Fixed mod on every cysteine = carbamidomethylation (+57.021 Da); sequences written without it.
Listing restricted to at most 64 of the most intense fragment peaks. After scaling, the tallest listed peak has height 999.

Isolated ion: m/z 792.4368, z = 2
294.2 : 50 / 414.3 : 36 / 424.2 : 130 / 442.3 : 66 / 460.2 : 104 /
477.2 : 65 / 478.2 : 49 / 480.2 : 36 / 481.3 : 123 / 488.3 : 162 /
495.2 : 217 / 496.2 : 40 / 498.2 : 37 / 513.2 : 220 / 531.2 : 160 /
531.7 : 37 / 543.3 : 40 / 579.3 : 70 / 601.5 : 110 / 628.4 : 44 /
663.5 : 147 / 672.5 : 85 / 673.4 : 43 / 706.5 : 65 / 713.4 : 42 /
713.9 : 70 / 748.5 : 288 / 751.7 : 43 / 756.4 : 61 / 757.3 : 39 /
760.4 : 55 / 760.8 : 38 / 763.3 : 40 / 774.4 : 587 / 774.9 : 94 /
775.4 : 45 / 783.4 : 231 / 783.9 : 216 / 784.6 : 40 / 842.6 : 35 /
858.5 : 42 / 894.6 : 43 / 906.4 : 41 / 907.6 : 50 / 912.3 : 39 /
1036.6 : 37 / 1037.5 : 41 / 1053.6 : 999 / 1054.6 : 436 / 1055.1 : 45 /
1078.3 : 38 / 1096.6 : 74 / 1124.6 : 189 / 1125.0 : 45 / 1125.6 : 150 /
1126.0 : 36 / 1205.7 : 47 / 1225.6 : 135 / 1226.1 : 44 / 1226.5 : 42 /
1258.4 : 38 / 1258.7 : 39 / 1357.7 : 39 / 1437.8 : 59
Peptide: SASLTAPNGLAIGNAVK
Estimated probability: 99%
Not ruled out: none
Modified residues: none
Calculated mass: 1582.8679 Da
Bond coverage: 10 of 16
Protein: Uncharacterized protein (AB1Y20_017064, A0AB34IC92)
Protein positions: 694-710
Annotation: y4-NH3 = 414.3; b5-H2O = 442.3; b5 = 460.2; y5 = 488.3; b6-H2O = 513.2; b6 = 531.2; y6 = 601.5; b7 = 628.4; y7 = 672.5; y7 isotope = 673.4; y15(2+) = 713.4; precursor-H2O(2+) = 783.4; y9 = 842.6; b10-H2O = 894.6; b10 = 912.3; y11-NH3 = 1036.6; y11 = 1053.6; y11 isotope = 1054.6; b12 = 1096.6; y12 = 1124.6; y13 = 1225.6; b16 = 1437.8

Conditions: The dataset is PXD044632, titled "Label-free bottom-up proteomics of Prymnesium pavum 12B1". Source species: Prymnesium parvum. Recorded for this sample: strain: 12B1; material: lyophilized cell pellet; extract: tryptic peptides (urea/SDS lysate). Proteins were digested with trypsin. Measured on Orbitrap Fusion (CID). Fragment m/z values are accurate only to about 0.5.